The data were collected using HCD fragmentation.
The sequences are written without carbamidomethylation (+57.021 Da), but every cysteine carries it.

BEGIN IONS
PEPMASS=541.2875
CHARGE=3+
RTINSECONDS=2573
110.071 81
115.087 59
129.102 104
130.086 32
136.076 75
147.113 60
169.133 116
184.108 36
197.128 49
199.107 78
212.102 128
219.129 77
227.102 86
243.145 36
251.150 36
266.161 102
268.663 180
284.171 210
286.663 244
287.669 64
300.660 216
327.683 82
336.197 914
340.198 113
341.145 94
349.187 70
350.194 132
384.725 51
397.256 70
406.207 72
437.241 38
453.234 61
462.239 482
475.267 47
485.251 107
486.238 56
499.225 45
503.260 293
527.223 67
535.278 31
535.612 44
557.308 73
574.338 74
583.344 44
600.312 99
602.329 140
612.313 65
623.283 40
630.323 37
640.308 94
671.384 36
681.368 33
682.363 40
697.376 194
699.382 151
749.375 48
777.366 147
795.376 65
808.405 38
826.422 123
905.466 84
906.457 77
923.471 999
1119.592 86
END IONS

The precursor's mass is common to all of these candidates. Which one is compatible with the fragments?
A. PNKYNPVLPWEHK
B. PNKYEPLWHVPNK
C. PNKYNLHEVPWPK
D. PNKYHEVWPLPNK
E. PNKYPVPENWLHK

E - PNKYPVPENWLHK. For the b and y ions, the match counts are 6 for A, 5 for B, 5 for C, 6 for D and 15 for E.

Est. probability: 0.99
Explained peaks: 923.47 y7, 462.24 y7^2, 503.26 b4, 300.66 b5^2, 284.17 y2, 697.38 y5, 699.38 b6, 777.37 internal-PENWLH, 350.19 b6^2, 212.10 b2, 826.42 y6, 169.13 internal-PV-28, 340.20 b3, 485.25 b4-18, 129.10 y1-18, 266.16 y2-18, 600.31 b5, 341.15 internal-PEN, 640.31 internal-PENWL, 1119.59 y9, 227.10 internal-PE, 905.47 y7-18, 110.07 imm. H, 199.11 internal-PE-28, 136.08 imm. Y, 406.21 internal-NKY, 397.26 y3, 527.22 internal-PENW, 453.23 y7-18^2, 147.11 y1, 486.24 b4-17, 197.13 internal-PV, 475.27 a4, 535.61 parent-17^3, 808.41 y6-18, 251.15 internal-LH, 243.15 internal-NK, 184.11 a2, 671.38 a6, 681.37 b6-18, 130.09 y1-17, 535.28 parent-18^3